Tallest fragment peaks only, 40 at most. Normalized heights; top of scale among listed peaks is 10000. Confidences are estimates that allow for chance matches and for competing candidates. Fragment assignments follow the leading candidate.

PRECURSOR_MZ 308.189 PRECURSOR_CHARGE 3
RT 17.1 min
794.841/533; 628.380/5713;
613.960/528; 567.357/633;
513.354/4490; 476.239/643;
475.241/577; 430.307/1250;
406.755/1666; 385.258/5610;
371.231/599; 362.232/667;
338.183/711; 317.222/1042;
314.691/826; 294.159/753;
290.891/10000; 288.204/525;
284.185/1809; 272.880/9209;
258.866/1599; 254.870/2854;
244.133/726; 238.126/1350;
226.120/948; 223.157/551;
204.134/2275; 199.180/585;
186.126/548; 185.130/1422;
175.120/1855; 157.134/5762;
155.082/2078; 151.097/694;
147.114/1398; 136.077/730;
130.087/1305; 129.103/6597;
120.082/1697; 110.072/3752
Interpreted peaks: 147.114 y1 +K, 204.134 y2 +G, 317.222 y3 +L, 430.307 y4 +I, 567.357 y5 +H, 284.185 y5^2+, 362.232 y7^2+ +GV, 129.103 y1-H2O, 130.087 y1-NH3, 186.126 y2-H2O, 338.183 b4-H2O, 475.241 b5-H2O, 238.126 b5-H2O^2+, 110.072 H immonium
Top hit: QAGVHILGK, probability 99%
Modifications: none
Formula: C41H71N13O11
Calculated monoisotopic mass: 921.5396 Da
Intensity explained: 28%
Source protein: Glutamyl-tRNA(Gln) amidotransferase subunit A, mitochondrial (HER2, Q03557)
Species: Saccharomyces cerevisiae
Neutral mass: 921.545 Da
Residues whose order the peaks leave open: Q1-A2, G3-V4

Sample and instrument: The sample was obtained from Saccharomyces cerevisiae. The sample: material: mitochondria; genotype: wild type; method: Orbitrap Exploris 480, DDA positive mode. Proteins were proteolysed with trypsin. Fragmented using HCD.